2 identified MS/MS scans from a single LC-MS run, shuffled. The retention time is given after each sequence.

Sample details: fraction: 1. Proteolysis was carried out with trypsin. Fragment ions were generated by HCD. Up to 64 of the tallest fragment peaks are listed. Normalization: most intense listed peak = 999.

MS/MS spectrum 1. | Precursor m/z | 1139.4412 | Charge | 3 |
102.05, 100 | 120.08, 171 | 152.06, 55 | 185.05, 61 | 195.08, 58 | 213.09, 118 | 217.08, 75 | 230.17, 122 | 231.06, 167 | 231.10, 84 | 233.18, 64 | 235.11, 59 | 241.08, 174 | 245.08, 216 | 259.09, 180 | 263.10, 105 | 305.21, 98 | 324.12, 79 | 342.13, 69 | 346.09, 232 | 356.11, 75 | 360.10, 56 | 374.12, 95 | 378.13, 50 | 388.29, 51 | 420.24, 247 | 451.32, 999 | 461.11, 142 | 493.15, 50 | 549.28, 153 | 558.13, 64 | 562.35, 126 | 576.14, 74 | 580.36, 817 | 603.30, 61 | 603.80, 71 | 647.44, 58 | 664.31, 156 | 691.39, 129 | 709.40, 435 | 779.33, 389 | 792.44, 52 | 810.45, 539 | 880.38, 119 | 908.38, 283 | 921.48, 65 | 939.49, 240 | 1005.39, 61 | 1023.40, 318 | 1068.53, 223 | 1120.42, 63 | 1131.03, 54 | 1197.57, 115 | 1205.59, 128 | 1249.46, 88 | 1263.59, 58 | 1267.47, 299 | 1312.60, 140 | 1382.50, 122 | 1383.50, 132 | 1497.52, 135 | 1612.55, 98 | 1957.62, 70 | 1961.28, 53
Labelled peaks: y1 +K[TMTpro] 451.32 | y2 +E 580.36 | y3 +E 709.40 | y4 +T 810.45 | y5 +E 939.49 | y6 +E 1068.53 | y7 +E 1197.57 | y8 +D 1312.60 | b1 +[TMTpro]-D 420.24 | b2 +E 549.28 | b3 +D 664.31 | b4 +D 779.33 | b5 +E 908.38 | b6 +D 1023.40 | b8 +DE 1267.47 | b9 +D 1382.50 | b10 +D 1497.52 | b11 +D 1612.55 | b14 +DDD 1957.62 | y2-H2O 562.35 | y3-H2O 691.39 | y4-H2O 792.44 | y5-H2O 921.48 | b6-H2O 1005.39 | b7-H2O 1120.42 | b8-H2O 1249.46 | a5 880.38 | int ET-H2O 213.09 | int ED-CO 217.08 | int DD 231.06 | int ET 231.10 | int DF-CO 235.11 | int EE-H2O 241.08 | int ED 245.08 | int EE 259.09 | int DF 263.10 | int DDD 346.09 | int DEE-H2O 356.11 | int EDD 360.10 | int DEE 374.12 | int DDF 378.13 | int DDDD 461.11 | int DDDF 493.15 | Imm-E 102.05 | Imm-F 120.08 | tag ion 305.21 | b9 isotope 1383.50
Sequences that fit: {"[TMTpro]-DEDDEDDEDDDDDDFDEEETEEK[TMTpro]": "99%"}
RT: 72.8 min

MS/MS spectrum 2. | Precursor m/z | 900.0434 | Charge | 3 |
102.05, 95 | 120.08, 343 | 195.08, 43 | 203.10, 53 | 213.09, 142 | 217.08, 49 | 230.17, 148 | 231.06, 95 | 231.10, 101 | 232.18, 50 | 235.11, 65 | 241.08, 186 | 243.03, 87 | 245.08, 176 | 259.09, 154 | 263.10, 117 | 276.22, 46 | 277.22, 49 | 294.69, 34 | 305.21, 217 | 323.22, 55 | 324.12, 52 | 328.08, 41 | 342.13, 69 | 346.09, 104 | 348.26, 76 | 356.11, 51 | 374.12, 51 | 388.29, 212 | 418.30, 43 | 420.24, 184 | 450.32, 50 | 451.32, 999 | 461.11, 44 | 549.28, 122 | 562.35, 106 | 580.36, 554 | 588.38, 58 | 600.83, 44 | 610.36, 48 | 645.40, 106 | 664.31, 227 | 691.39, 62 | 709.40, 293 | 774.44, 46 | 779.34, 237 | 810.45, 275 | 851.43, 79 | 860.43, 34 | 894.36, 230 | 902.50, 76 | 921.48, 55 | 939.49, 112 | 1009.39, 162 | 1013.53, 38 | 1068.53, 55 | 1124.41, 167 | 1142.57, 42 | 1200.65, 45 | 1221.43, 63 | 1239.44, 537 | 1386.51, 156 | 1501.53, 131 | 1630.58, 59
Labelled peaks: y1 +K[TMTpro] 451.32 | y2 +E 580.36 | y3 +E 709.40 | y4 +T 810.45 | y5 +E 939.49 | y6 +E 1068.53 | b1 +[TMTpro]-D 420.24 | b2 +E 549.28 | b3 +D 664.31 | b4 +D 779.34 | b5 +D 894.36 | b6 +D 1009.39 | b7 +D 1124.41 | b8 +D 1239.44 | b9 +F 1386.51 | b10 +D 1501.53 | b11 +E 1630.58 | y2-H2O 562.35 | y3-H2O 691.39 | y5-H2O 921.48 | b8-H2O 1221.43 | int ET-CO 203.10 | int ET-H2O 213.09 | int ED-CO 217.08 | int DD 231.06 | int ET 231.10 | int DF-CO 235.11 | int EE-H2O 241.08 | int ED 245.08 | int EE 259.09 | int DF 263.10 | int DDD 346.09 | int DEE-H2O 356.11 | int DEE 374.12 | int DDDD 461.11 | Imm-E 102.05 | Imm-F 120.08 | tag ion 305.21
Sequences that fit: {"[TMTpro]-DEDDDDDDFDEEETEEK[TMTpro]": "99%"}
RT: 71.1 min